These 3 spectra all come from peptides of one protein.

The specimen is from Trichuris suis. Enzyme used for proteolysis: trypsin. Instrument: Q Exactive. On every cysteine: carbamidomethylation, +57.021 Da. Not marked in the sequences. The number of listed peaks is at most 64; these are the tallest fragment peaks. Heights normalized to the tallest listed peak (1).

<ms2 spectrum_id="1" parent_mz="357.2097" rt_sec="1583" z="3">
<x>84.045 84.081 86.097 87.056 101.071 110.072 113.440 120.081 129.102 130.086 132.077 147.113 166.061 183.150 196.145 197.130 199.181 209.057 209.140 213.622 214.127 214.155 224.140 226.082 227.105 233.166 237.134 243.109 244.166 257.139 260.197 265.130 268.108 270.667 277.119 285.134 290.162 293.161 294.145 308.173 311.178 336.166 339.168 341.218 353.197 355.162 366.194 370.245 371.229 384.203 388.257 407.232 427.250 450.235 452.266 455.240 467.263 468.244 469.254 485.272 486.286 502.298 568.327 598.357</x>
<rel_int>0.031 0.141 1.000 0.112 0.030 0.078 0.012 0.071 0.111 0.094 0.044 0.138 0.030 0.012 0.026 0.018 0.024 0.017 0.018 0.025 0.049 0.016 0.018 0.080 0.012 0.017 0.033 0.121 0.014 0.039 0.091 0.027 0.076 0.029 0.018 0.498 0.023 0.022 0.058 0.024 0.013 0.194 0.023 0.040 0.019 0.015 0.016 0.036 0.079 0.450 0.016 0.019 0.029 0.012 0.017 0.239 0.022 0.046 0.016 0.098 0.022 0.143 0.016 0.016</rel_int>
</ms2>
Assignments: 84.045 imm Q-NH3; 84.081 imm K-NH3; 86.097 imm L/I; 87.056 imm N; 101.071 imm Q; 110.072 imm H; 120.081 imm F; 129.102 y1-H2O; 130.086 y1-NH3; 147.113 y1; 209.140 int HV-CO; 237.134 int HV; 243.109 int NQ; 257.139 a2; 260.197 y2; 285.134 b2; 308.173 int HVA; 366.194 b3-H2O; 370.245 y3-H2O; 371.229 y3-NH3; 384.203 b3; 388.257 y3; 455.240 b4; 485.272 y4-NH3; 502.298 y4; 568.327 b5; 598.357 y5-NH3
Best match: FHVAINQLK (0.99)

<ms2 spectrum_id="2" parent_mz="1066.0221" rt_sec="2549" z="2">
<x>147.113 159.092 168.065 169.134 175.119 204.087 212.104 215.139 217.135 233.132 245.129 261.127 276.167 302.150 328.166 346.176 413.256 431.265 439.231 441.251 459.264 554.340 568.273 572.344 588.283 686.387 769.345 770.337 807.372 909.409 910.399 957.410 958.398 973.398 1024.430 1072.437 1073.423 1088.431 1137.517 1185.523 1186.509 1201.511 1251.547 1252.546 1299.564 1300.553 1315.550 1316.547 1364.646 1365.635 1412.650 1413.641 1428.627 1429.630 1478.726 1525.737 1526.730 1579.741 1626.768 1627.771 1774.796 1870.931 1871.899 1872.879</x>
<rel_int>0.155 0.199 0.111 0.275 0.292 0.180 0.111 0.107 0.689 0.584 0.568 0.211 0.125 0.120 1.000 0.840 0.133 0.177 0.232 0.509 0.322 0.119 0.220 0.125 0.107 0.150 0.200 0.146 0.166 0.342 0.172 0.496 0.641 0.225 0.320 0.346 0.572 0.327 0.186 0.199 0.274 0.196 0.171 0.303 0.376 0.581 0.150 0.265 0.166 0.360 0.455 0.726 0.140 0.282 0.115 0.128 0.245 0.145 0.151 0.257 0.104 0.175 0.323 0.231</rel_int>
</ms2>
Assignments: 175.119 y1; 233.132 a2; 261.127 b2; 276.167 y2; 328.166 int PFT-H2O; 346.176 int PFT; 439.231 y3; 441.251 b4-CH4SO; 459.264 int LPFT; 568.273 y4; 572.344 int PFTIL; 588.283 b5-H2O; 686.387 int PFTILN; 769.345 y6; 957.410 y8; 1072.437 y9; 1185.523 y10; 1299.564 y11; 1412.650 y12; 1413.641 y12 isotope; 1525.737 y13; 1626.768 y14; 1627.771 y14 isotope
Best match: M(+15.99)LPFTILNIDGMSNEYTR (0.90)

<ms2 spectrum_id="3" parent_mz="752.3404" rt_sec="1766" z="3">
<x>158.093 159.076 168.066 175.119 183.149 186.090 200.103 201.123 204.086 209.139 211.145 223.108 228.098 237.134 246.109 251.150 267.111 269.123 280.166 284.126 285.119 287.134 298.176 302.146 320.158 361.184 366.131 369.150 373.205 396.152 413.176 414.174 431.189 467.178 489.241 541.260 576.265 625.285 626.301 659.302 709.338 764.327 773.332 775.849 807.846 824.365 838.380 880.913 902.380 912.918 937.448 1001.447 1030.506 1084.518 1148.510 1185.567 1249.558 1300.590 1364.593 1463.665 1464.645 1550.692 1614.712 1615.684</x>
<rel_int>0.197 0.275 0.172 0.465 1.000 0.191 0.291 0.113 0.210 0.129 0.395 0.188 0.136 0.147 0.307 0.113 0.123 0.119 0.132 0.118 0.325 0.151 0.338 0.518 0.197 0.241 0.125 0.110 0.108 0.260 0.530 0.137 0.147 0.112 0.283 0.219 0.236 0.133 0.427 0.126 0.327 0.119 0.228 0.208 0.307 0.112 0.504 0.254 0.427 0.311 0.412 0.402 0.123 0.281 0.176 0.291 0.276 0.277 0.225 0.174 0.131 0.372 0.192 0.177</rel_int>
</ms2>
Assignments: 158.093 y1-NH3; 175.119 y1; 228.098 b3-H2O; 246.109 b3; 269.123 int TGQ-H2O; 280.166 int PIS-H2O; 285.119 b4-H2O; 287.134 int TGQ; 298.176 int PIS; 361.184 y3; 366.131 int SYD; 413.176 b5-H2O; 431.189 b5; 467.178 int SYDT; 489.241 y4; 576.265 int PISYD; 625.285 y10++; 626.301 y5; 709.338 y6-CH4SO; 764.327 y12++; 773.332 y6; 775.849 y13-CH4SO++; 807.846 y13++; 838.380 y7-CH4SO; 880.913 y15-CH4SO++; 902.380 y7; 912.918 y15++; 937.448 y8-CH4SO; 1001.447 y8; 1084.518 y9-CH4SO; 1148.510 y9; 1185.567 y10-CH4SO; 1249.558 y10; 1300.590 y11-CH4SO; 1364.593 y11; 1463.665 y12-CH4SO; 1550.692 y13-CH4SO
Best match: SGTGQPISYDTFVEM(+15.99)HQADR (0.99)

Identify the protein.
Tyrosinase copper-binding domain-containing protein (M513_03173, A0A085N949).

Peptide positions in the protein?
FHVAINQLK (152-160), SGTGQPISYDTFVEMHQADR (161-180), MLPFTILNIDGMSNEYTR (388-405).

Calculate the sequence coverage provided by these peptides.
47 of 467 residues covered (10%).